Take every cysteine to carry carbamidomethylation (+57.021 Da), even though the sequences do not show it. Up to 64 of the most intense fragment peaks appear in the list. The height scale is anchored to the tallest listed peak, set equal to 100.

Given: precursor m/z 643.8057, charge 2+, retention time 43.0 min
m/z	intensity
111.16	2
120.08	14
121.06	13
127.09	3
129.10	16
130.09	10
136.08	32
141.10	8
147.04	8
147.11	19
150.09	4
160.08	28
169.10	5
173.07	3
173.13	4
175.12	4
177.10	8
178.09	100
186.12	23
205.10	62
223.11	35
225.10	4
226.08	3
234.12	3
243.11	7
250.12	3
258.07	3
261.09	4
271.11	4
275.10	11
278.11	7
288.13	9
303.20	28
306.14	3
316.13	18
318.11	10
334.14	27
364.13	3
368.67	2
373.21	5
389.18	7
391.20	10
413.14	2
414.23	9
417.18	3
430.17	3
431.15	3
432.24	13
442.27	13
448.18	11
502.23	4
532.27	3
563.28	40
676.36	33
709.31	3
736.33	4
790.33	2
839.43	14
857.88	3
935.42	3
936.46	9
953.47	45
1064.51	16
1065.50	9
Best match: [+42.0106]-YQNYIMEGVK (0.99)
PTMs: acetylation on the N-terminus; Error: -3.4 ppm; Backbone bonds with an ion: 7 of 9; Species: Homo sapiens; Precursor neutral mass: 1285.597 Da
Peak annotations:
- y1-H2O+, 129.10
- y1-NH3+, 130.09
- Y immonium, 136.08
- y1+, 147.11
- a1+, 178.09
- int(QN), 243.11
- int(NY-CO), 250.12
- int(ME), 261.09
- int(NY), 278.11
- y3+, 303.20
- a2+, 306.14
- b2-H2O+, 316.13
- int(MEG), 318.11
- b2+, 334.14
- int(NYI), 391.20
- y4-H2O+, 414.23
- int(MEGV), 417.18
- b3-H2O+, 430.17
- b3-NH3+, 431.15
- y4+, 432.24
- b3+, 448.18
- y9-H2O++, 532.27
- y5+, 563.28
- y6+, 676.36
- y7+, 839.43
- y8-NH3+, 936.46
- y8+, 953.47
- y9-NH3+, 1064.51

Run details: The biological material was derived from Homo sapiens. Digestion of the proteins employed trypsin. The data were collected using HCD fragmentation.